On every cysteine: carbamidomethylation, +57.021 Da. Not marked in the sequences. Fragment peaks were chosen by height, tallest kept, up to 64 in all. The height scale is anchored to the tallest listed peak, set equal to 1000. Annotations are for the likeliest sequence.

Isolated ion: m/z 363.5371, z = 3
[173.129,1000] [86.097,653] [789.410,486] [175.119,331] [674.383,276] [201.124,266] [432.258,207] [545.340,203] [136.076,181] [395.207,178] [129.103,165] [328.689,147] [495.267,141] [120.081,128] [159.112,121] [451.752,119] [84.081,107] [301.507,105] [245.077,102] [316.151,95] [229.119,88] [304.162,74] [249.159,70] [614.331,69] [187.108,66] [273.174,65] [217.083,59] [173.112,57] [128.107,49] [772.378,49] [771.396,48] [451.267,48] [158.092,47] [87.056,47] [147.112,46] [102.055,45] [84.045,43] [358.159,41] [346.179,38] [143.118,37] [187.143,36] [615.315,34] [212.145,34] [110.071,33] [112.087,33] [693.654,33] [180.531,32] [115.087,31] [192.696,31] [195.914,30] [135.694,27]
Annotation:
ion	m/z
y1 +R	175.119
y2 +E	304.162
y3 +K	432.258
y4 +L	545.340
y4^2	273.174
y5 +E	674.383
y6 +D	789.410
y6^2	395.207
y7^2 +L	451.752
y8^2 +S	495.267
b2 +VS	187.108
y1-NH3	158.092
y5-H2O^2	328.689
y6-H2O	771.396
y6-NH3	772.378
a2	159.112
int SL-CO	173.129
int SL	201.124
int DE-CO	217.083
int LD	229.119
int DE	245.077
int SLD	316.151
int LDE	358.159
E-H2O immonium	84.045
K-NH3 immonium	84.081
L/I immonium	86.097
E immonium	102.055
R-NH3 immonium	112.087
First choice: VSLDELKER (near certain, 99%)
PTMs: none
Precursor mass error: +2.0 ppm
Explained intensity: 79%
Bonds covered: 8 of 8
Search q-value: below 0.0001
Protein: Indole-3-glycerol phosphate synthase (trpC, A0ABY6I6V4)
Protein positions: 22-30
Protein's organism: Streptomyces peucetius
Precursor neutral mass: 1087.589 Da

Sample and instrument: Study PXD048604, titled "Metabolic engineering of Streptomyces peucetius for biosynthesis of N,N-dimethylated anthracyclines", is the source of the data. The sample was taken from Streptomyces peucetius subsp. caesius. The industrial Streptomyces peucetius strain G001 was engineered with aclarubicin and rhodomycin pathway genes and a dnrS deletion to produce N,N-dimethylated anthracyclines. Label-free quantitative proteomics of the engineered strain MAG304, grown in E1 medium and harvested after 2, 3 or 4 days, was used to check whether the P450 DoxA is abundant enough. Protease: trypsin. Fragment spectra were generated by HCD and measured on Q Exactive HF.